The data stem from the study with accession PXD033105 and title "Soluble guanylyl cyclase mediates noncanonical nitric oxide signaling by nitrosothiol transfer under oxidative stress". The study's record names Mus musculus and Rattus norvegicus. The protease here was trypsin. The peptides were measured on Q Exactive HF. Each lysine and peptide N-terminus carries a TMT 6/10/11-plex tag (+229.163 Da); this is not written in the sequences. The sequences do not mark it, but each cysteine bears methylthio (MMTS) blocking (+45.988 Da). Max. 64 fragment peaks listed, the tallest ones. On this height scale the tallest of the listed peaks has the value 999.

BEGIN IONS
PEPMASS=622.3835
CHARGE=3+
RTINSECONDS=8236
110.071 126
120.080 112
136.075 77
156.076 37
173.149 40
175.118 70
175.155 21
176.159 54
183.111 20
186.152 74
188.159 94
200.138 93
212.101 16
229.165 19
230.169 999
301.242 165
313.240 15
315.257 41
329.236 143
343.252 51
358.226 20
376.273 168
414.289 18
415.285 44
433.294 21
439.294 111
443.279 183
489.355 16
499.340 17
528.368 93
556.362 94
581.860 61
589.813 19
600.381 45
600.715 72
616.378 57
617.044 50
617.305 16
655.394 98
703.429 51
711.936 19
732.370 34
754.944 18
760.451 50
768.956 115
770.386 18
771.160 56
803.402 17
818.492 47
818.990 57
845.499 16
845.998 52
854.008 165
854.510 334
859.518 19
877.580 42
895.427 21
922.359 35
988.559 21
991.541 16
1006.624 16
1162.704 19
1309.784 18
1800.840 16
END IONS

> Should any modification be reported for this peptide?
No, nothing to report.

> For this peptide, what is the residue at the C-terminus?
Lysine [K].

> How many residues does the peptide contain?
Residues: 11.

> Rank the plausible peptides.
VNIFGVESGKK
Confidence: firm

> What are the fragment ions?
376.273,y1
877.580,y4
439.294,y4++
1006.624,y5
1162.704,y7
581.860,y7++
1309.784,y8
655.394,y8++
711.936,y9++
768.956,y10++
329.236,b1
443.279,b2
556.362,b3
703.429,b4
760.451,b5
859.518,b6
988.559,b7
301.242,a1
415.285,a2
528.368,a3
616.378,prec-H2O+++
120.080,Imm-F
230.169,intact tag

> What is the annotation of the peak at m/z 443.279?
You are looking at b2 at m/z 443.279, which corresponds to the first 2 residues (VN), charge 1+.

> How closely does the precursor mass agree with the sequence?
The mass error is -5.6 ppm, as the calculated m/z is 622.3870.

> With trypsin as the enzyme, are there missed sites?
Uncut after K10; total 1.